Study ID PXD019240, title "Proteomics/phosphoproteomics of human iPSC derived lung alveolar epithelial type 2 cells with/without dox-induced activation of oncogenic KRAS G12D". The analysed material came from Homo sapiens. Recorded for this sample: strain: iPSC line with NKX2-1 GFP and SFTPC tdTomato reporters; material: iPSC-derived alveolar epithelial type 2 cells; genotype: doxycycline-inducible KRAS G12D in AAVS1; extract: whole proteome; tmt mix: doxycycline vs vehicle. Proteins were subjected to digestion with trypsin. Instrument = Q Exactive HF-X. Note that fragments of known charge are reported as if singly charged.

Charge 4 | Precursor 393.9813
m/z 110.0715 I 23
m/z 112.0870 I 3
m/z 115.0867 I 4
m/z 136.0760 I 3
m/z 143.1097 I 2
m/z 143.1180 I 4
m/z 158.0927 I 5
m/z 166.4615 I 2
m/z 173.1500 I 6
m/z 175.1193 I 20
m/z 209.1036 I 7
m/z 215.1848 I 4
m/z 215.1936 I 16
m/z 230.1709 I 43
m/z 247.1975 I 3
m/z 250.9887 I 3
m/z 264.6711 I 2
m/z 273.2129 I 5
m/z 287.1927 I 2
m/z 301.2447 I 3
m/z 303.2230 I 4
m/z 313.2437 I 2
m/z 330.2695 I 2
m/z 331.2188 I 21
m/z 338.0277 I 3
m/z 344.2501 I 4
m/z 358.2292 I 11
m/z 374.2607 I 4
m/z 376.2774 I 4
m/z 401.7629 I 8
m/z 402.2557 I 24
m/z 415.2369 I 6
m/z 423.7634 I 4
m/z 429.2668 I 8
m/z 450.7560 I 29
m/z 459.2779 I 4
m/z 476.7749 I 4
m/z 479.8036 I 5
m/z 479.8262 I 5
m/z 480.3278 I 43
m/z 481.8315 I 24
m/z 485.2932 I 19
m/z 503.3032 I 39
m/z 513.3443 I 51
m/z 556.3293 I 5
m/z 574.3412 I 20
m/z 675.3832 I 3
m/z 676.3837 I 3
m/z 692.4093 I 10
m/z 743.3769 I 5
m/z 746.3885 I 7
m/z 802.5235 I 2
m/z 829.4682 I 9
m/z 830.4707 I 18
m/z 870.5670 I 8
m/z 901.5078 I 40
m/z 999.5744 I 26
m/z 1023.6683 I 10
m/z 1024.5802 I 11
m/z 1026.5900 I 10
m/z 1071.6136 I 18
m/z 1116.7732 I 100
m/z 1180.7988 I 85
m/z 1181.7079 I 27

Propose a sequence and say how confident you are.
1. (tmt)-TATAVAHC(cam)K(tmt)R (prob. 0.99)

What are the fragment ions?
110.0715 Imm-H | 112.0870 Imm-R-NH3 | 158.0927 y_1-NH3 | 175.1193 y_1 | 230.1709 cleaved tag | 303.2230 a_1 | 331.2188 b_1 | 374.2607 a_2 | 402.2557 b_2 | 415.2369 y_4 2+ | 450.7560 y_5 2+ | 485.2932 b_3-H2O | 503.3032 b_3 | 556.3293 b_4-H2O | 574.3412 b_4 | 675.3832 y_3-NH3 | 692.4093 y_3 | 829.4682 y_4 | 999.5744 y_6

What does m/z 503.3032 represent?
The annotation at m/z 503.3032 is b_3, which stands for the first 3 residues (TAT), charge 1+.

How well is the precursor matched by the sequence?
Calculation gives m/z 393.9816, hence an error of -0.7 ppm.

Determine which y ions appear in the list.
y1, y3, y4, y5 and y6.

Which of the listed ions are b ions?
b1, b2, b3 and b4.